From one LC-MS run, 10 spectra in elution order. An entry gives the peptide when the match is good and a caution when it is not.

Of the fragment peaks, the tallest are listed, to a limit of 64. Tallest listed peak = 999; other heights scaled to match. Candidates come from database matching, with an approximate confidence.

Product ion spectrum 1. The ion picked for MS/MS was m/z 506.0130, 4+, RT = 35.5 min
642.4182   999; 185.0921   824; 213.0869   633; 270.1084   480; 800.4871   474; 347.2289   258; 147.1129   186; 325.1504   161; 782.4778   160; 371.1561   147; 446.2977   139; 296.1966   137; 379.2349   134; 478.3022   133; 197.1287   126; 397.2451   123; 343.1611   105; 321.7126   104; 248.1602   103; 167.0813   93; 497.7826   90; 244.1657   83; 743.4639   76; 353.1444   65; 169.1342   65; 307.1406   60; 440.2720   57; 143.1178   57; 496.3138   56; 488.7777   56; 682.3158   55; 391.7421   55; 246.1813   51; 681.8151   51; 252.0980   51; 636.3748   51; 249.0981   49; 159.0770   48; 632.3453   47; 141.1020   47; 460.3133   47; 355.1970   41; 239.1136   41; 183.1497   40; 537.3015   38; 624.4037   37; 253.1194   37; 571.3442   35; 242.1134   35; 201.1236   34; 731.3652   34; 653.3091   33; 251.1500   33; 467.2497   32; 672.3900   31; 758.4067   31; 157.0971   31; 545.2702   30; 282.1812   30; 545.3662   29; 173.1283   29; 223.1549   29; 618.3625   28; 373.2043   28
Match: AVTHLDSVHETDGAQLVTK [90%]
Modified residues: none
Bonds covered: 7 of 18
Protein: Haptoglobin (J7FHC4)
Measured neutral mass: 2020.023 Da
Marked peaks:
a2	143.1178
y1	147.1129
a3	244.1657
y2	248.1602
y3	347.2289
y4	460.3133
b10^2+	545.2702
y5-NH3	571.3442
b12^2+	653.3091
b13^2+	681.8151
b13^2+ isotope	682.3158

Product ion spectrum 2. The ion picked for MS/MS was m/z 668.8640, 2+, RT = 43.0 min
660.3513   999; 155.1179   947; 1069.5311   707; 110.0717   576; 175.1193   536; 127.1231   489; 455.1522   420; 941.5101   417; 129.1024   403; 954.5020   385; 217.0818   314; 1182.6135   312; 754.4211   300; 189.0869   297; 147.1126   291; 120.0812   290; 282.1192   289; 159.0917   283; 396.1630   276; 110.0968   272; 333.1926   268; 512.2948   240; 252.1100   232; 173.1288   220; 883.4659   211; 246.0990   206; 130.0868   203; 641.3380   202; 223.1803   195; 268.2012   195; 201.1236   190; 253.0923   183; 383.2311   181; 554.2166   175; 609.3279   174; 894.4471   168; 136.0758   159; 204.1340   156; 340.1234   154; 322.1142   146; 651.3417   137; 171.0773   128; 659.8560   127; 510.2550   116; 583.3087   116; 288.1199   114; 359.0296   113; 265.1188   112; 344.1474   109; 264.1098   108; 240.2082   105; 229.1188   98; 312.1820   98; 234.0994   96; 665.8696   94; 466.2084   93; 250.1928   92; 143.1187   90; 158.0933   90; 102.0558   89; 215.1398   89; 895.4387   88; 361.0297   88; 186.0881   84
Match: [Delta:H(2)C(2)]-KLDAEIESIHR [85%]
Modified residues: an acetaldehyde adduct on the N-terminus
Bonds covered: 9 of 10
Protein: Transcobalamin 1 (TCN1, A0A0B4UD87)
Measured neutral mass: 1335.713 Da
Marked peaks:
Imm-E	102.0558
Imm-H	110.0717
a1	127.1231
b1	155.1179
y1-NH3	158.0933
SI-CO internal	173.1288
y1	175.1193
ES-CO internal	189.0869
SI internal	201.1236
ES internal	217.0818
LD internal	229.1188
a2	240.2082
b2-H2O	250.1928
b2	268.2012
y2	312.1820
b3	383.2311
y4	512.2948
b5	583.3087
y5	641.3380
p-H2O^2+	659.8560
p-NH3^2+	660.3513
y6	754.4211
y7	883.4659
b8-NH3	895.4387
y8	954.5020
y9	1069.5311
y10	1182.6135

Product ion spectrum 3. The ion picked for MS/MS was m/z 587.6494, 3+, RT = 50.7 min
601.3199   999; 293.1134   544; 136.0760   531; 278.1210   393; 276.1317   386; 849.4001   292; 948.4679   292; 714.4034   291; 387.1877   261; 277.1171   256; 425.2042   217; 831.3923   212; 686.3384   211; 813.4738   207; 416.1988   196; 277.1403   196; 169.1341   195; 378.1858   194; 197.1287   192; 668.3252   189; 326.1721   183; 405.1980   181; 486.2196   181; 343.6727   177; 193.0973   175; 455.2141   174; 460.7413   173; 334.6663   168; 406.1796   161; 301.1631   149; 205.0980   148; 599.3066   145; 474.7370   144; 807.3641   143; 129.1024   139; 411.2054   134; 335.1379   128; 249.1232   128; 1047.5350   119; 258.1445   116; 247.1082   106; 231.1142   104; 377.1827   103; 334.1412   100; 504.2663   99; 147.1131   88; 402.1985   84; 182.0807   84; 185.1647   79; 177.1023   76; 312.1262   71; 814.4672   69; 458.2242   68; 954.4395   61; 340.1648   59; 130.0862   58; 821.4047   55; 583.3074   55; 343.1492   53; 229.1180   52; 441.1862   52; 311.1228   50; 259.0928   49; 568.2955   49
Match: [Carbamidomethyl]-GPHHLSYVVLPVEEK [70%]
Measured neutral mass: 1759.926 Da
Marked peaks:
y1-H2O	129.1024
y1-NH3	130.0862
Imm-Y	136.0760
y1	147.1131
PV-CO internal	169.1341
PV internal	197.1287
VE internal	229.1180
y2-H2O	258.1445
EE internal	259.0928
y5^2+	301.1631
PVE internal	326.1721
b6-H2O^2+	334.6663
b6^2+	343.6727
y3-H2O	387.1877
y3	405.1980
b7-H2O^2+	416.1988
b7^2+	425.2042
PVEE internal	455.2141
a4	458.2242
b8^2+	474.7370
b4	486.2196
y4	504.2663
y5-H2O	583.3074
b5	599.3066
y5	601.3199
b6-H2O	668.3252
b6	686.3384
y6	714.4034
y7	813.4738
a7	821.4047
b7-H2O	831.3923
b7	849.4001
b8	948.4679
b9	1047.5350

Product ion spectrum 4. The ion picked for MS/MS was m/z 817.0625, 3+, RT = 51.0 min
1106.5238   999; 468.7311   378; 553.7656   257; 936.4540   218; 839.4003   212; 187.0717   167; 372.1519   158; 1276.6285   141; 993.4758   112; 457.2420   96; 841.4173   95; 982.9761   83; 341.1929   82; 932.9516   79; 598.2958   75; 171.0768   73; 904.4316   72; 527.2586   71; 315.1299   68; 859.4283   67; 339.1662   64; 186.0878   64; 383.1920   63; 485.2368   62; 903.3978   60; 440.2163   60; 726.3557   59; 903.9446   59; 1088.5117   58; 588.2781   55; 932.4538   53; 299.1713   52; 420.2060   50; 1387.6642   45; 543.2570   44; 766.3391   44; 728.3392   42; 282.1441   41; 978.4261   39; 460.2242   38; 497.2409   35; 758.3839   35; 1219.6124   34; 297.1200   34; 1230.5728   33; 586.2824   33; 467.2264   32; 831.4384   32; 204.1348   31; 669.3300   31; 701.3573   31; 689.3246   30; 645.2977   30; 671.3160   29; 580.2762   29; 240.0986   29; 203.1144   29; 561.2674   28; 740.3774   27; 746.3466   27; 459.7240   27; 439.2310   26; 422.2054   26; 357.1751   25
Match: GEQGITGPTGFQGLP[Oxidation]GPP[Oxidation]GAAGEHGK [90%]
Modified residues: oxidation on P15 and oxidation on P18
Bonds covered: 18 of 25
Protein: Col1a1 (Col1a1, D0PQG1)
Measured neutral mass: 2448.166 Da
Marked peaks:
P[Oxidation]G internal	171.0768
QG internal	186.0878
b2	187.0717
y2	204.1348
b3-H2O	297.1200
QGI internal	299.1713
b3	315.1299
PP[Oxidation]GA internal	339.1662
y3	341.1929
TGPT internal	357.1751
b4	372.1519
y9^2+	420.2060
a5	457.2420
y10-H2O^2+	459.7240
b5-H2O	467.2264
y10^2+	468.7311
b5	485.2368
y11^2+	497.2409
y5	527.2586
y12^2+	553.7656
b6	586.2824
PTGFQG internal	588.2781
y6	598.2958
y7	669.3300
y8	726.3557
y9	839.4003
y19^2+	903.9446
y20^2+	932.4538
y20^2+ isotope	932.9516
y10	936.4540
y21^2+	982.9761
y11	993.4758
y12-H2O	1088.5117
y12	1106.5238
y13	1219.6124
b13	1230.5728
y14	1276.6285
y15-NH3	1387.6642

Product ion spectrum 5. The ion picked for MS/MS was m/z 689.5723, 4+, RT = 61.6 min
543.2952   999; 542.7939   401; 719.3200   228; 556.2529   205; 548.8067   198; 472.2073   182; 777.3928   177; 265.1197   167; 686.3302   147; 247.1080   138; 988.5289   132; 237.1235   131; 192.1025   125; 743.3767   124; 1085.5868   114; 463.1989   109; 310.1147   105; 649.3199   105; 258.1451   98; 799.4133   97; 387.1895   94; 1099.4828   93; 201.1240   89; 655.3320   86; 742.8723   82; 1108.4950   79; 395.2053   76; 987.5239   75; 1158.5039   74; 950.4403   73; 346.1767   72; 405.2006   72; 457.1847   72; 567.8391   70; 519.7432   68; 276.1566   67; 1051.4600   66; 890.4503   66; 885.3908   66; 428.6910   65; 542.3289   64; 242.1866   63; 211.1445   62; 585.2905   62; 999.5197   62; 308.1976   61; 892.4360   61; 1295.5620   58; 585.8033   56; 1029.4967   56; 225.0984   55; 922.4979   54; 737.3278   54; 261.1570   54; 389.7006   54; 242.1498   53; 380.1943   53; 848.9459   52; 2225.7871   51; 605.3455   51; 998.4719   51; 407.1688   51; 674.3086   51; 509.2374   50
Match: [Carbamidomethyl]-HDFVYHSIIQYHC[Carbamidomethyl]IDDHIEEK [75%]
Measured neutral mass: 2754.260 Da
Marked peaks:
y2-H2O	258.1451
y2	276.1566
b2	310.1147
HIE internal	380.1943
y3-H2O	387.1895
y3	405.2006
b6^2+	428.6910
b3	457.1847
b7-H2O^2+	463.1989
b7^2+	472.2073
HIEE internal	509.2374
b8-H2O^2+	519.7432
b4	556.2529
b9^2+	585.2905
b10^2+	649.3199
y5	655.3320
b5	719.3200
y7	885.3908
y15^2+	950.4403
y8	998.4719
y9	1158.5039
y10	1295.5620

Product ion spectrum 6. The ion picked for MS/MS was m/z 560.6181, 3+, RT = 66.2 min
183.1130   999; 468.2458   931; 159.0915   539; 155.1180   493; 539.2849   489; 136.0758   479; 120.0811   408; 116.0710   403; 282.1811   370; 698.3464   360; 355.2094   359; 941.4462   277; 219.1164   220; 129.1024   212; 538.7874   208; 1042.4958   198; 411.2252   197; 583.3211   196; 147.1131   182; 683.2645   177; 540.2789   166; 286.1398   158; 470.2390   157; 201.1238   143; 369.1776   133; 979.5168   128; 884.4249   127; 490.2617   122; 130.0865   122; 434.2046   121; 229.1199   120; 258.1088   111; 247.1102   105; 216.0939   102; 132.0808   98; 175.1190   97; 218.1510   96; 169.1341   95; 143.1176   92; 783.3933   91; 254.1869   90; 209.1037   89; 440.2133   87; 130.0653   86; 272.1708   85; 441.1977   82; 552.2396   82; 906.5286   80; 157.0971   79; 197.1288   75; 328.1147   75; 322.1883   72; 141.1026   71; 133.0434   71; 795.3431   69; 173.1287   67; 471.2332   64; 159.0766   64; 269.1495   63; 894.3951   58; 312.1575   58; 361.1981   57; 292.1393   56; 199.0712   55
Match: [Delta:H(2)C(2)]-VGVEGAVTGWDLDHAK [90%]
Modified residues: an acetaldehyde adduct on the N-terminus
Bonds covered: 14 of 15
Protein: Haptoglobin (J7FHC4)
Measured neutral mass: 1678.832 Da
Marked peaks:
y1-H2O	129.1024
y1-NH3	130.0865
y1	147.1131
a2	155.1180
GV internal	157.0971
TG internal	159.0766
Imm-W	159.0915
b2	183.1130
y2-NH3	201.1238
HA internal	209.1037
y2	218.1510
VE internal	229.1199
a3	254.1869
EGA internal	258.1088
b3	282.1811
GVE internal	286.1398
y3	355.2094
b4	411.2252
y7-NH3^2+	434.2046
b5	468.2458
y4	470.2390
y8^2+	471.2332
b6	539.2849
y5	583.3211
y6	698.3464
y7	884.4249
y8	941.4462
y9	1042.4958

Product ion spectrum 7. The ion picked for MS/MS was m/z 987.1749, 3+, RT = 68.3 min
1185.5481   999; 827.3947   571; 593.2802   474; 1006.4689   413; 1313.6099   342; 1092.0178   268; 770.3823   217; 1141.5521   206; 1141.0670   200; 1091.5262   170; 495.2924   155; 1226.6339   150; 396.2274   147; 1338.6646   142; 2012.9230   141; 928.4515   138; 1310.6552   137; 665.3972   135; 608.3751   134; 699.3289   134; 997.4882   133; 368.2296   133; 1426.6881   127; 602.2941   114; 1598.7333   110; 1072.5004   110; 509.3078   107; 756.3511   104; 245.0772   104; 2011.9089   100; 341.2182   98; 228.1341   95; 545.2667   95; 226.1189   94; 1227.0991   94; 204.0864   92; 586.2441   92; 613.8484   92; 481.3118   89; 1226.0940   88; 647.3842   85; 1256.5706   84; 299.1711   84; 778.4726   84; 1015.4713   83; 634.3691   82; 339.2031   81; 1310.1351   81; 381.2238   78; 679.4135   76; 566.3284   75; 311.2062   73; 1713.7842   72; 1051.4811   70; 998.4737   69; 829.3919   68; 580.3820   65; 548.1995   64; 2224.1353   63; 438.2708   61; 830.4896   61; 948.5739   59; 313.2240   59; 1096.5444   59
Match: GIIGPAGLVGLP[Oxidation]GKDGDIGAP[Oxidation]GSTGPAGPSGER [70%]
Measured neutral mass: 2958.503 Da
Marked peaks:
GPA internal	226.1189
P[Oxidation]GK internal	299.1711
a4	313.2240
IGPA internal	339.2031
b4	341.2182
b5	438.2708
a6	481.3118
PAGLVG internal	495.2924
b6	509.3078
y5	545.2667
b7	566.3284
P[Oxidation]GKDGD internal	586.2441
y13^2+	593.2802
y6	602.2941
b8	679.4135
y8	770.3823
b9	778.4726
y9	827.3947
y10	928.4515
b11	948.5739
y11-H2O	997.4882
y11-NH3	998.4737
y22^2+	1006.4689
y11	1015.4713
y12	1072.5004
y24^2+	1091.5262
y25^2+	1141.0670
y13	1185.5481
y27^2+	1226.0940
y14	1256.5706
y29^2+	1310.1351
y15	1313.6099
y30^2+	1338.6646
y16	1426.6881
y18	1598.7333
y19	1713.7842
y22	2011.9089
y22 isotope	2012.9230

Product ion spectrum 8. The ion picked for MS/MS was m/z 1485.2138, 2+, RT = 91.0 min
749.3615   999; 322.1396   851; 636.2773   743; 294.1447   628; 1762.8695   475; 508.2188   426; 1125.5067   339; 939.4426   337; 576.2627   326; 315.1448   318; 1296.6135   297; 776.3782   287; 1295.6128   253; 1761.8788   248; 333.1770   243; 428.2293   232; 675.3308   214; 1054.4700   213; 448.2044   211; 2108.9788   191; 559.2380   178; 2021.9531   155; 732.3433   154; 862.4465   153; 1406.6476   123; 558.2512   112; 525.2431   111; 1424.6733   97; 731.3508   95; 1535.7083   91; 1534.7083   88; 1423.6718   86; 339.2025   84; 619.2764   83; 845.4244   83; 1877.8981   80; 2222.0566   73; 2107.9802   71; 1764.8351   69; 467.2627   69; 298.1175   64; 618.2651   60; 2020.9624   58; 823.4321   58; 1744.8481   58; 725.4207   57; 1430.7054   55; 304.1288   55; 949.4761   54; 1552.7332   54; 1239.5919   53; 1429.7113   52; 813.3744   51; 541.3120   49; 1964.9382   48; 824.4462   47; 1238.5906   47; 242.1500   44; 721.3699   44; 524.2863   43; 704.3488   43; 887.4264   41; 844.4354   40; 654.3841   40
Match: [Carbamidomethyl]-TYWQLLSGSDPLQQGIADYTVQDGEK [75%]
Measured neutral mass: 2968.413 Da
Marked peaks:
QL internal	242.1500
a2	294.1447
b2-H2O	304.1288
WQ internal	315.1448
b2	322.1396
y3	333.1770
PLQ internal	339.2025
WQL internal	428.2293
y4	448.2044
PLQQ internal	467.2627
b3	508.2188
PLQQG internal	524.2863
WQLL internal	541.3120
y5-H2O	558.2512
y5-NH3	559.2380
y5	576.2627
b4-H2O	618.2651
b4	636.2773
y6	675.3308
a5	721.3699
b5-H2O	731.3508
b5	749.3615
y7	776.3782
b6-H2O	844.4354
b6-NH3	845.4244
b6	862.4465
y8	939.4426
b7	949.4761
y9	1054.4700
y10	1125.5067
y11	1238.5906
y11 isotope	1239.5919
y12	1295.6128
y12 isotope	1296.6135
y13-NH3	1406.6476
y13	1423.6718
y13 isotope	1424.6733
y14-NH3	1534.7083
y14-NH3 isotope	1535.7083
y16-NH3	1744.8481
y16	1761.8788
y16 isotope	1762.8695
y19	2020.9624
y20	2107.9802

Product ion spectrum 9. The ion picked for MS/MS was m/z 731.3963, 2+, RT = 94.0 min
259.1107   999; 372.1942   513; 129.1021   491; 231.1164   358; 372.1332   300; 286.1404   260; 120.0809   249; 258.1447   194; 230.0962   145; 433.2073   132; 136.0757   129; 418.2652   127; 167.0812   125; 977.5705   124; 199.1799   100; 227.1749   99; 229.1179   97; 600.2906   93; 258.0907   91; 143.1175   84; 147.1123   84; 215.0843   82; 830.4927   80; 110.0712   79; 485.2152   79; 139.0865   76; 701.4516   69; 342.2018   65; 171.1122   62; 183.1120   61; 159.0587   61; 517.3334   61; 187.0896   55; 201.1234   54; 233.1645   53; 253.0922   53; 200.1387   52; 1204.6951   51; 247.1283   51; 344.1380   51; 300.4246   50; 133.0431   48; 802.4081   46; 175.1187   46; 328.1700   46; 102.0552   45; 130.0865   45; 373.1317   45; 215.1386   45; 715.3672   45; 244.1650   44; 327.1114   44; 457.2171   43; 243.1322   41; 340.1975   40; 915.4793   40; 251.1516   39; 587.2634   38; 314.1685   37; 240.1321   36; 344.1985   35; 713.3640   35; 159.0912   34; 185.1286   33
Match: [Delta:H(2)C(2)]-C[Carbamidomethyl]ANLFEALVGTLK [85%]
Modified residues: an acetaldehyde adduct on the N-terminus and carbamidomethylation on C1
Bonds covered: 8 of 12
Measured neutral mass: 1460.778 Da
Marked peaks:
Imm-E	102.0552
Imm-F	120.0809
y1-H2O	129.1021
y1-NH3	130.0865
Imm-C(cam)	133.0431
y1	147.1123
a1	159.0587
a2	230.0962
VGT-H2O internal	240.1321
b2	258.0907
VGT internal	258.1447
EAL internal	314.1685
a3	344.1380
b3	372.1332
y4	418.2652
b4	485.2152
y5	517.3334
y7	701.4516
y8	830.4927
y9	977.5705
y11	1204.6951

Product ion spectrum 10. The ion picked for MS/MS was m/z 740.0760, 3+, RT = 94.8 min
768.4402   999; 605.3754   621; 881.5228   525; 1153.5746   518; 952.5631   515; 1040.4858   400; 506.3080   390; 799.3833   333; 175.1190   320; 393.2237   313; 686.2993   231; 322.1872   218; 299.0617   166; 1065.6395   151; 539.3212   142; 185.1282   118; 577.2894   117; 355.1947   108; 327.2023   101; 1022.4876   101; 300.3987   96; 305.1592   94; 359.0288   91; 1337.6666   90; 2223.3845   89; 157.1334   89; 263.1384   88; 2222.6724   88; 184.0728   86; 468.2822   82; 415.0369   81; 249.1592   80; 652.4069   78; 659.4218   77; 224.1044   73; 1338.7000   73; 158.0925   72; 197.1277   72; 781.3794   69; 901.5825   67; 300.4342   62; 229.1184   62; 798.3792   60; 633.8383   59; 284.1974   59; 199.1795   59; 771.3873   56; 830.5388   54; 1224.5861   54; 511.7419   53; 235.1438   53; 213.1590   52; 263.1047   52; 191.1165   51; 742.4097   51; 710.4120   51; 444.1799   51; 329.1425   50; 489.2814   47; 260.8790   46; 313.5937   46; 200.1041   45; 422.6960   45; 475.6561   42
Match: LN[Deamidated]EAQEIPSGLLALYVLAFR [95%]
Modified residues: deamidation on N2
Bonds covered: 13 of 19
Protein: Transcobalamin 1 (TCN1, A0A0B4UD87)
Measured neutral mass: 2217.206 Da
Marked peaks:
LA-CO internal	157.1334
y1-NH3	158.0925
y1	175.1190
LA internal	185.1282
AQ internal	200.1041
VL internal	213.1590
b2	229.1184
YV-CO internal	235.1438
YV internal	263.1384
GLL internal	284.1974
y2-NH3	305.1592
y2	322.1872
EAQ internal	329.1425
IPSG internal	355.1947
y3	393.2237
PSGLL internal	468.2822
y4-NH3	489.2814
y4	506.3080
PSGLLA internal	539.3212
y5	605.3754
b6	686.2993
y6	768.4402
a7	771.3873
b7-H2O	781.3794
b7	799.3833
y7	881.5228
y8	952.5631
b10-H2O	1022.4876
b10	1040.4858
y9	1065.6395
b11	1153.5746

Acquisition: Sample conditions: organism: Leucoraja erinacea (little skate); material: ampullae of Lorenzini hydrogel; extract: tryptic digest, MCX solid phase extraction. Digest: trypsin. The spectra were recorded with HCD fragmentation.